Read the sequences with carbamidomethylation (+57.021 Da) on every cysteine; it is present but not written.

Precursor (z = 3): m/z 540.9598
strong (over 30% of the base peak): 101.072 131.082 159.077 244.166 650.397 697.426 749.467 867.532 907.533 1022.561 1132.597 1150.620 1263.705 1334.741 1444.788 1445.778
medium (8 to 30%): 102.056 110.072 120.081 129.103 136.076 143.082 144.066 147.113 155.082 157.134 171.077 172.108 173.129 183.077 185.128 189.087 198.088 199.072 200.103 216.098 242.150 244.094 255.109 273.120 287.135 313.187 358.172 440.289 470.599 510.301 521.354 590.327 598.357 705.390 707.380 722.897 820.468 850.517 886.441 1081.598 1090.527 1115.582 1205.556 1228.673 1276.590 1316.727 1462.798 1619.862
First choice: SAQALQDGTVESLR(+10.01)K(+8.01) - 0.99
Formula: C54[13C]12H115N15[15N]6O25 | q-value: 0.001 | Residues the ladder does not order: S1-A2, S12-K15
Fragment matches: 521.354 -> y4, 650.397 -> y5, 749.467 -> y6, 850.517 -> y7, 907.533 -> y8, 1022.561 -> y9, 1150.620 -> y10, 1263.705 -> y11, 1334.741 -> y12, 1462.798 -> y13, 159.077 -> b2, 287.135 -> b3, 358.172 -> b4, 1316.727 -> y12-H2O, 1444.788 -> y13-H2O, 1445.778 -> y13-NH3, 722.897 -> y13-H2O++, 131.082 -> a2, 157.134 -> AL-CO internal, 172.108 -> AQ-CO internal, 185.128 -> AL internal, 200.103 -> AQ internal, 216.098 -> QD-CO internal, 242.150 -> LQ internal, 244.094 -> QD internal, 313.187 -> QAL internal, 101.072 -> immonium Q, 102.056 -> immonium E

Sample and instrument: The biological source of the sample is Gallus gallus. Mitotic chromosome scaffolds isolated from SILAC-labelled cells with SMC2 on or off, mixed, digested and analysed by LC-MS/MS with HCD on an LTQ Orbitrap Velos. Digestion protease: trypsin. MS/MS acquired on LTQ Orbitrap Velos.